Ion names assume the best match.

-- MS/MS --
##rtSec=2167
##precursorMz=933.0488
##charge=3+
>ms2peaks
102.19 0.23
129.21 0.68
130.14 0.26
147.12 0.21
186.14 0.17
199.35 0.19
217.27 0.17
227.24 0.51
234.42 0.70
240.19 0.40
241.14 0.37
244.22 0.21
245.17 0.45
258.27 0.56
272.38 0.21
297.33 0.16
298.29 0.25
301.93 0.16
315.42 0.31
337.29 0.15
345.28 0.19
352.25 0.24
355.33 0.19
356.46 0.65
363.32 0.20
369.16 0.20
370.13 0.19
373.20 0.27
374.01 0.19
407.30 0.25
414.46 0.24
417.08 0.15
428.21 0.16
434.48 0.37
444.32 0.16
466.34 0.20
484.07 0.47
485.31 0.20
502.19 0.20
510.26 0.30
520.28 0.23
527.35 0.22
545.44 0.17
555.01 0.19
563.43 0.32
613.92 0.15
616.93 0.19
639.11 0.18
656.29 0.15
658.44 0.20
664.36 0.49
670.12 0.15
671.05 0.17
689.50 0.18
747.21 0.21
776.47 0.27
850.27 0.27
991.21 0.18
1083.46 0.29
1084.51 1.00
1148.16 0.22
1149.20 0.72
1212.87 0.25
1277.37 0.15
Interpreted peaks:
147.12	y1 +K
234.42	y2 +S
363.32	y3 +E
434.48	y4 +A
563.43	y5 +E
664.36	y6 +T
850.27	y8 +GE
991.21	y18(2+)
1212.87	y22(2+)
1277.37	y23(2+) +E
245.17	b2 +ED
502.19	b4 +EQ
129.21	y1-18
227.24	b2-18
102.19	a1
217.27	a2 or y2-17
ID: EDEQEGETEAEGKEEQEGETEAESK (99%)
Modifications: none
Precursor error: +1.0 ppm
Intensity explained: 30%
Source protein: Sodium/potassium/calcium exchanger 1 (Slc24a1, Q91WD8)
Residues: 812-836
Observed mass: 2796.125 Da
Order not fixed by the main ion series: E1-D2, E5-E7, T8-E17, G18-E19

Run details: organism=Mus musculus. The study profiles the retinal proteome of three inherited retinal degeneration mouse models (rd10, RhoP23H/WT and Rpe65 knockout) against age- and sex-matched wild-type mice to find shared disease pathways and drug targets in retinitis pigmentosa. Cohorts were raised at two institutions and measured in three facilities with data-dependent or data-independent acquisition. The runs here are P23H heterozygous retinas from one data-dependent acquisition cohort. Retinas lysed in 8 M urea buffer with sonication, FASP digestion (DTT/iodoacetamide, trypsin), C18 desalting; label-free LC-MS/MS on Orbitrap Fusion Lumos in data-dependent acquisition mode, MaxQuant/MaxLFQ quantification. Sample conditions: material: retina; genotype: RhoP23H/WT heterozygous; health: retinitis pigmentosa model (autosomal dominant). The protease here was trypsin. Fragmentation was carried out by HCD, with Orbitrap Fusion Lumos as the instrument. Fragment tolerance: 0.5 m/z.